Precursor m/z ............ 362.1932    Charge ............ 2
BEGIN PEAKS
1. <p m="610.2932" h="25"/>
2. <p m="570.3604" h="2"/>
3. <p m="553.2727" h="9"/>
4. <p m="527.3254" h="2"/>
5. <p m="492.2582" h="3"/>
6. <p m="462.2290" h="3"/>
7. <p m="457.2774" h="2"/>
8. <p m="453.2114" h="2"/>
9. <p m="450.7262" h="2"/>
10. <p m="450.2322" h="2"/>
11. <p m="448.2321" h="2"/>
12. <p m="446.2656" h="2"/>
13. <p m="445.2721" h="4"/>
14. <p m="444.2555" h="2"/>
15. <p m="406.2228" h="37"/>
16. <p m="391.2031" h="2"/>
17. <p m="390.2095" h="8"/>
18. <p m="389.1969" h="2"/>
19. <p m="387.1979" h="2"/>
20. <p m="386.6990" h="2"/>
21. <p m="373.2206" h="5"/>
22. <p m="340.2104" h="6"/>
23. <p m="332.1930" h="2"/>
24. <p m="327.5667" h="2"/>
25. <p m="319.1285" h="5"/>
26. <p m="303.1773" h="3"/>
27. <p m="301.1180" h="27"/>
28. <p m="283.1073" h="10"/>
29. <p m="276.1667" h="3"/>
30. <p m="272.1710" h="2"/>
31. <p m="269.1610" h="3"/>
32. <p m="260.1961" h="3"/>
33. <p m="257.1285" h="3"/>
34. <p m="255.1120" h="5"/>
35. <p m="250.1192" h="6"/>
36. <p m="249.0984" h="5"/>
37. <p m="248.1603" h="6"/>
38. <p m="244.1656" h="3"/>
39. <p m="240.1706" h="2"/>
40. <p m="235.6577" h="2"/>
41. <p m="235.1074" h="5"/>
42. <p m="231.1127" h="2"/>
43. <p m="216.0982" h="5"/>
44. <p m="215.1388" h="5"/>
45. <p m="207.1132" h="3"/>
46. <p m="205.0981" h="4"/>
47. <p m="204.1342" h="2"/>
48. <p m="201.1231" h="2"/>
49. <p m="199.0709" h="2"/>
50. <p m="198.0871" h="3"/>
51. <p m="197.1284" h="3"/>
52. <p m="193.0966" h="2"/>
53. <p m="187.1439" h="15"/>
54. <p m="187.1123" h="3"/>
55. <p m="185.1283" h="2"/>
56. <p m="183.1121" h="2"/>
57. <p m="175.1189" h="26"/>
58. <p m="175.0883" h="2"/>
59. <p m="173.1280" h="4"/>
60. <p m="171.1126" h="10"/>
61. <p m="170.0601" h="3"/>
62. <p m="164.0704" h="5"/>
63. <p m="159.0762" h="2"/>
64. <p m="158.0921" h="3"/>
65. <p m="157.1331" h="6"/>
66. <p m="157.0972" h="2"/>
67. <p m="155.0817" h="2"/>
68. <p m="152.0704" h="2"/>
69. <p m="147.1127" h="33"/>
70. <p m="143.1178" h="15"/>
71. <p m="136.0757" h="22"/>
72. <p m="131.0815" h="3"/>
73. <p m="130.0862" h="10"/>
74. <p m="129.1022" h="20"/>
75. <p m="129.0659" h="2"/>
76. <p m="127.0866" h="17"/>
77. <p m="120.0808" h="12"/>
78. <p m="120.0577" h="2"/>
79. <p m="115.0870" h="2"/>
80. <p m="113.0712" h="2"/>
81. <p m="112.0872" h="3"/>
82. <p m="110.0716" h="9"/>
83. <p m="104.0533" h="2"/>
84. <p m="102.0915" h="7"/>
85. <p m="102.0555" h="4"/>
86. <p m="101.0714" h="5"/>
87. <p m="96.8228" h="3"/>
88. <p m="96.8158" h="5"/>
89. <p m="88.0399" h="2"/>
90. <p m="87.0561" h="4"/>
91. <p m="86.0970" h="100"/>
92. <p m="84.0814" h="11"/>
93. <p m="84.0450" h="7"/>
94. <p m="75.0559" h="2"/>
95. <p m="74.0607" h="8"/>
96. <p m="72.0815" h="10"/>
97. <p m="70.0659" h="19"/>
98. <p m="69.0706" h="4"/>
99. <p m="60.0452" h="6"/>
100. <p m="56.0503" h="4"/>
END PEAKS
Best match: IGYSGAR
Assignment confidence: 98%
Other contenders: none close
Chemical formula: C31H50N10O10
Cleavages seen: 5 of 6
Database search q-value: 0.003
Observed mass: 722.372 Da
Specificity: one end was not made by the enzyme
Explained peaks:
- 86.10: imm. L/I
- 175.12: y(1)
- 610.29: y(6)
- 136.08: imm. Y
- 143.12: a(2)
- 171.11: b(2)
- 553.27: y(5)
- 390.21: y(4)
- 60.05: imm. S
- 216.10: int SGA
- 303.18: y(3)
- 158.09: y(1)-NH3
- 112.09: imm. R-NH3
- 198.09: int SGA-H2O

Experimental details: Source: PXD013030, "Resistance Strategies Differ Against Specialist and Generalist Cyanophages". Experimental condition: organism: Synechococcus; treatment: cyanophage infection. Protein digestion was performed with trypsin. Peptides were fragmented with HCD and the spectra were recorded on Q Exactive.